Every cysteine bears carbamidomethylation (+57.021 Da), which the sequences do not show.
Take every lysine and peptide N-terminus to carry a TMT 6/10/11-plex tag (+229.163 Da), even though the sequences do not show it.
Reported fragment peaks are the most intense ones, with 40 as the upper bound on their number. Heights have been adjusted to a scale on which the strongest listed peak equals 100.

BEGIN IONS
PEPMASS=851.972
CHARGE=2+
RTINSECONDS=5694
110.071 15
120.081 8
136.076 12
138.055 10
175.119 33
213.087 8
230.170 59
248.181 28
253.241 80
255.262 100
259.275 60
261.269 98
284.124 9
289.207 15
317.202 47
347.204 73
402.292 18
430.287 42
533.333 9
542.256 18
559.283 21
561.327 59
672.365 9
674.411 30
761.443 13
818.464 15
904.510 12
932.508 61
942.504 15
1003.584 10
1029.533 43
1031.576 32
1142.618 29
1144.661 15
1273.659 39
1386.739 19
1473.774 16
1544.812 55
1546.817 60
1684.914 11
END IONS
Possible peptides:
1. SIMISGNVLPDATR (prob. 99%)
PTMs: only the fixed ones
Monoisotopic mass: 1701.9286 Da
Cleavages seen: 11 of 13
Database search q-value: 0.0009
Observed mass: 1701.929 Da
Order taken from the database: P10-D11, A12-T13
Peak identities:
m/z 175.119: y1
m/z 347.204: y3
m/z 559.283: y5
m/z 672.365: y6
m/z 942.504: y9
m/z 1029.533: y10
m/z 1142.618: y11
m/z 1273.659: y12
m/z 1386.739: y13
m/z 317.202: b1
m/z 430.287: b2
m/z 561.327: b3
m/z 674.411: b4
m/z 761.443: b5
m/z 818.464: b6
m/z 932.508: b7
m/z 1031.576: b8
m/z 1144.661: b9
m/z 542.256: y5-NH3
m/z 289.207: a1
m/z 402.292: a2
m/z 533.333: a3
m/z 904.510: a7
m/z 1003.584: a8
m/z 213.087: internal-PD
m/z 284.124: internal-PDA
m/z 230.170: whole tag

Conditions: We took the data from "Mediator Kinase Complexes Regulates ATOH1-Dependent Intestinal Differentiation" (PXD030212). The biological source of the sample is Mus musculus. The study asks how the Mediator kinases CDK8 and CDK19 control intestinal secretory cell differentiation. Mouse small intestinal organoids lacking both kinases were compared with wild-type organoids by phospho-proteomics, and Mediator and SWI/SNF interactors were identified by immunoprecipitation (MED1, MED12, ARID1A, IgG controls). The one deposited run is a TMT-multiplexed mix of conditions. Sample conditions: material: small intestinal organoids. Protease for the digest: trypsin. Data acquired on Orbitrap Exploris 480.